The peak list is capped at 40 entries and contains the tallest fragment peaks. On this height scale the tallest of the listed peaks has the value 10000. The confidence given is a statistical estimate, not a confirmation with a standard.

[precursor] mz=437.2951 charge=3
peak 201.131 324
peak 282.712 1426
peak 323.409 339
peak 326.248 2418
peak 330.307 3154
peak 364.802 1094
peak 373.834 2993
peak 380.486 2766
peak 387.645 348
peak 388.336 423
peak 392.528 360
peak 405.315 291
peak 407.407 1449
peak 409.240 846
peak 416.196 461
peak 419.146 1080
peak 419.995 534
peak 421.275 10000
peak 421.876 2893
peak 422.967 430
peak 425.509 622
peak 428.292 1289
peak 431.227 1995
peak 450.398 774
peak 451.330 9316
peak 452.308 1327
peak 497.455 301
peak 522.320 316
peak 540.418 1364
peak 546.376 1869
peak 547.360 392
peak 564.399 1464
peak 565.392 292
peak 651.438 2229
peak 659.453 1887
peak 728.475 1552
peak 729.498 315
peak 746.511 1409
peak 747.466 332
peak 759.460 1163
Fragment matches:
m/z 451.330: y1
m/z 564.399: y2
m/z 282.712: y2²⁺
m/z 651.438: y3
m/z 546.376: b3
m/z 659.453: b4
m/z 547.360: y2-NH3
m/z 746.511: y4-H2O
m/z 728.475: b5-H2O
ID: (tmtpro)-LAGLSLK(tmtpro) 0.98
Intensity explained: 34%; Bond coverage: 4 of 6; Precursor neutral mass: 1308.863 Da; Residues the ladder does not order: L1-G3

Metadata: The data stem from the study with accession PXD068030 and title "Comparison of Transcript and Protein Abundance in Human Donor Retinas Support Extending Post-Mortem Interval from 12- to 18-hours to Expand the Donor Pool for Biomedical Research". Sampled organism(s): Homo sapiens. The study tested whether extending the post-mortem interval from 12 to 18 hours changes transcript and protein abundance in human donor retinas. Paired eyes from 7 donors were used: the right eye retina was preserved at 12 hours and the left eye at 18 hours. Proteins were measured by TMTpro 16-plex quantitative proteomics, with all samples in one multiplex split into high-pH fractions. Sample conditions: material: retina (macular punch inferior to fovea); mixed in multiplex: post-mortem interval 12 h and 18 h, 7 donors; fraction: high pH fraction 34% acetonitrile. The proteins had been digested by trypsin. Mass spectrometer: Orbitrap Eclipse. Fragmentation method: CID.